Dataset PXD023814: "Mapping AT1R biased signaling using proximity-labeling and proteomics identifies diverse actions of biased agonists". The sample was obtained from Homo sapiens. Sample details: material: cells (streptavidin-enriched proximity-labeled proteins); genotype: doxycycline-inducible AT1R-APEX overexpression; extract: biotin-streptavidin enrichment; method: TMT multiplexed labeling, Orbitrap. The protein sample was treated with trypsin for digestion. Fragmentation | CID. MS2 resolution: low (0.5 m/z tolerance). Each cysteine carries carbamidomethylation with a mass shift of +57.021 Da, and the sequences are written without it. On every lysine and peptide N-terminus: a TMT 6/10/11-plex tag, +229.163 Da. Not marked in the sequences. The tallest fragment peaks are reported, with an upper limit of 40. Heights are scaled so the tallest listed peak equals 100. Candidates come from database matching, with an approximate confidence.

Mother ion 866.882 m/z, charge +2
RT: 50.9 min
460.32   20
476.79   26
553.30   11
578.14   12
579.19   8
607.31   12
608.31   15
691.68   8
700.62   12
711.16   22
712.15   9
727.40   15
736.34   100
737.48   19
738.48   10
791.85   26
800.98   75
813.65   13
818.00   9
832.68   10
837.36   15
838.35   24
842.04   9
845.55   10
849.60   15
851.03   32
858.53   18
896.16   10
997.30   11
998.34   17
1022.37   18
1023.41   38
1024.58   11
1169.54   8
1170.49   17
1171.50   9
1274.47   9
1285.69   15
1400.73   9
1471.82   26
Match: MVFETGQFDDAED
Posterior probability: 99%
Lower-ranked matches: none in contention
Molecular formula: C72[13C]4H110N15[15N]O28S; Explained intensity: 32%; Cleavages seen: 6 of 12; Organism: Homo sapiens; Observed mass: 1731.749 Da; Order taken from the database: M1-V2, G6-Q7, D9-D13
Annotated peaks: 460.32 [b2] | 607.31 [b3] | 711.16 [y6] | 712.15 [y6 13C] | 736.34 [b4] | 737.48 [b4 13C] | 837.36 [b5] | 896.16 [y8] | 997.30 [y9] | 1022.37 [b7] | 1169.54 [b8]